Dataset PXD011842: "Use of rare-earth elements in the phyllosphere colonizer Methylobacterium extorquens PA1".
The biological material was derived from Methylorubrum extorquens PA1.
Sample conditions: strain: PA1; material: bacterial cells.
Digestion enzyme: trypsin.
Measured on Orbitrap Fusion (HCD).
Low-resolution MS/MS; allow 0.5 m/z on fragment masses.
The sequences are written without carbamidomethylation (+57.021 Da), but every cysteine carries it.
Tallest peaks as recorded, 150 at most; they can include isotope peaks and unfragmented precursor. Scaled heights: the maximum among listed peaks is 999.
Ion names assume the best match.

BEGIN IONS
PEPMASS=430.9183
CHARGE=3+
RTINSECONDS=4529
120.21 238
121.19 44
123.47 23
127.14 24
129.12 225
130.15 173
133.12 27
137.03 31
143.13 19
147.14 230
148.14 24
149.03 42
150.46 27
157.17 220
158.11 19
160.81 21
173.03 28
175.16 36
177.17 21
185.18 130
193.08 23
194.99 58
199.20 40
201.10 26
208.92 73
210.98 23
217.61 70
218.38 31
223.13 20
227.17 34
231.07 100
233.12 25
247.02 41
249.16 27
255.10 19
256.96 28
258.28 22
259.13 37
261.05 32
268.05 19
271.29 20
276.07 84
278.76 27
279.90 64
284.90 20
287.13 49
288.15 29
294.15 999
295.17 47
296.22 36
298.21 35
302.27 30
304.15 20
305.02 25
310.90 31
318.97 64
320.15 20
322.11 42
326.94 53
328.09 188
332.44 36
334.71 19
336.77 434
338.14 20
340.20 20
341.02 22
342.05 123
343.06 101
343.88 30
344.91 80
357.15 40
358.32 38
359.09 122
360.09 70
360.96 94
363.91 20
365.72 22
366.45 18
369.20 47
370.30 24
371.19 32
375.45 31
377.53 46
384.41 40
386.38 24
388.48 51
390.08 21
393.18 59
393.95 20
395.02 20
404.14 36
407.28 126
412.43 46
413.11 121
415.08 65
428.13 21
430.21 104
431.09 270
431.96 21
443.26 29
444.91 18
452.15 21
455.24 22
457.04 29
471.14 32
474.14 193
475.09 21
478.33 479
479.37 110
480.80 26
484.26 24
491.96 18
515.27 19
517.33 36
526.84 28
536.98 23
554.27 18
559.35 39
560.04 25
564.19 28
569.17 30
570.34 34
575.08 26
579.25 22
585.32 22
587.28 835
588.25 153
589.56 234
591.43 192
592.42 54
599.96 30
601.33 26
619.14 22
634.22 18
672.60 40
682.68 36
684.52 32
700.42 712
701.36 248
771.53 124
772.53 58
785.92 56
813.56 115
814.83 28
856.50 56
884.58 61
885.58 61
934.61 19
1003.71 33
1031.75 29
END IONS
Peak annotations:
120.21 → Imm-F
129.12 → y1-H2O
147.14 → y1
201.10 → b2
294.15 → y2 or b5++
357.15 → b3
407.28 → y3
478.33 → y4
479.37 → y4 iso1
587.28 → b5
588.25 → b5 iso1
589.56 → y10++
591.43 → y5
592.42 → y5 iso1
700.42 → b6
701.36 → b6 iso1
813.56 → b7
884.58 → b8
934.61 → y8
Proposed peptide: LSRDDLLAIFK
Confidence: high
Modifications: none
Elemental formula: C59H99N15O17
Mass error: -1.0 ppm
Share of listed intensity explained: 45%
Bonds covered: 8 of 10